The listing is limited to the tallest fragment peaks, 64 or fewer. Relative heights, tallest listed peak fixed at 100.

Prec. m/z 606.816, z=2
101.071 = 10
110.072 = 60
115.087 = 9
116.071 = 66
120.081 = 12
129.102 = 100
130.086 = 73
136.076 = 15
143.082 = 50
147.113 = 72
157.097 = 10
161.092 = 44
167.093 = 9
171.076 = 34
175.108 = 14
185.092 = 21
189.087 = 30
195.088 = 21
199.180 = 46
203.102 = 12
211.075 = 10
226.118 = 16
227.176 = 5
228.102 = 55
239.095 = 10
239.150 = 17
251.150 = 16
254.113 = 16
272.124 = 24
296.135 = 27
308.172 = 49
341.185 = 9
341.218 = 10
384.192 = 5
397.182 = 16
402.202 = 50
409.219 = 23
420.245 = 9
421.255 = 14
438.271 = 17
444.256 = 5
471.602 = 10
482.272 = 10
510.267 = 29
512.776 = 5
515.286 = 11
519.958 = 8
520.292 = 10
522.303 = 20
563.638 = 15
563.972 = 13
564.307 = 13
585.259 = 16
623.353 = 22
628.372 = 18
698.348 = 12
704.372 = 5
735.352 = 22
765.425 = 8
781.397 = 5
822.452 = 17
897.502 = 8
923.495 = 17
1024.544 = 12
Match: TSGRIHETSPK (probable)
Mods: none
Formula: C50H85N17O18
Matched intensity: 40%
Cleavages seen: 5 of 10
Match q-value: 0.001
Protein: MutL homolog 3 (Mlh3, A0A1Y7VMP7)
Position in protein: 499-509
Organism: Mus musculus
Measured neutral mass: 1211.617 Da
Assignments:
- 110.072: imm. H
- 129.102: y1-H2O+
- 130.086: y1-NH3+
- 147.113: y1+
- 161.092: a2+
- 171.076: b2-H2O+
- 189.087: b2+
- 228.102: b3-H2O+
- 384.192: b4-H2O+
- 402.202: b4+
- 512.776: y9++
- 515.286: b5+
- 698.348: y6+
- 781.397: b7+
- 1024.544: y9+

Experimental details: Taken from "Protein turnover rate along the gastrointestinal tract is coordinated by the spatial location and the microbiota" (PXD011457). Sample source (organism): Mus musculus. Sample details: fraction: SAX fraction pH 11. enzyme=trypsin. How were the ions fragmented? By HCD.